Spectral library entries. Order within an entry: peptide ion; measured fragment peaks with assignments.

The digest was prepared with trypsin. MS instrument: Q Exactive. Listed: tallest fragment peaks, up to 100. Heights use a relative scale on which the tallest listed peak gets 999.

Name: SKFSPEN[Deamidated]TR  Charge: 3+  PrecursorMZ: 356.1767
136.075  14;
175.119  143 [y1];
207.113  30;
214.922  100;
214.958  724;
216.134  76 [b2];
249.184  28;
258.160  28 [y2-H2O];
276.167  999 [y2];
285.009  132;
286.010  273;
299.763  26;
302.773  28;
345.191  50 [b3-H2O];
373.186  13 [y3-H2O];
391.195  420 [y3];
432.224  53 [b4-H2O];
450.235  418 [b4];
502.227  293 [y4-H2O];
520.236  55 [y4];
617.293  28 [y5];
779.464  13
Confidence: 0.99